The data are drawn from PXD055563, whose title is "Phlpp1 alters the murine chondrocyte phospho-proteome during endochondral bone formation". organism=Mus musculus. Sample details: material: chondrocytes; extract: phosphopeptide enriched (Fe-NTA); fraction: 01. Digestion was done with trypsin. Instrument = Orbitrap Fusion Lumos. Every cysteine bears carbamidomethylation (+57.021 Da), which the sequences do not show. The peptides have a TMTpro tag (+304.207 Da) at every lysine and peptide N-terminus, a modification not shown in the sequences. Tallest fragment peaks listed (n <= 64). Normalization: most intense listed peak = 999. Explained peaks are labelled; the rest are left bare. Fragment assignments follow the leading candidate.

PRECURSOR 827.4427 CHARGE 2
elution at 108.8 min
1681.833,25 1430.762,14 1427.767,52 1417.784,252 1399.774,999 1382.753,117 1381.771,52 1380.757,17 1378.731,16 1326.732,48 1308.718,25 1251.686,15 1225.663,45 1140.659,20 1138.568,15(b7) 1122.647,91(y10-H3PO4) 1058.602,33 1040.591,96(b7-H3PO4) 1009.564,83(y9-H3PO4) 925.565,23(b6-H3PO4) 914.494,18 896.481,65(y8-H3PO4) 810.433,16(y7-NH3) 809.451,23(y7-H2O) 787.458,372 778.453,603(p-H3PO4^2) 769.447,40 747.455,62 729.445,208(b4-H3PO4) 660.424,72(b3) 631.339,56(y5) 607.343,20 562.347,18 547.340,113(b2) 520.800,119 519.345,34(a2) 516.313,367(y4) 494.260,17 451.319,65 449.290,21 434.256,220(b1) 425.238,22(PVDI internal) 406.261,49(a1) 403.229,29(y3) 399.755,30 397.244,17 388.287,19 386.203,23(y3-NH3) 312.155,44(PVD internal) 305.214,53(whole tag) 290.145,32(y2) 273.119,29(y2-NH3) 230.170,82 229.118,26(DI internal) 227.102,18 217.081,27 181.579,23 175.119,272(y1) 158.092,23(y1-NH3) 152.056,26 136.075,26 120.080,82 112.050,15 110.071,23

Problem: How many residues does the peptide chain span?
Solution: 11 amino acid residues.

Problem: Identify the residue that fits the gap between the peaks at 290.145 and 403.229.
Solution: The match is leucine or isoleucine (L/I): gap 113.084, residue mass 113.084.

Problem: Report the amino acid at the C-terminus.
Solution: R, arginine.

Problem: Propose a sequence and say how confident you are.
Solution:
1. EILS[Phospho]PVDIIDR 99%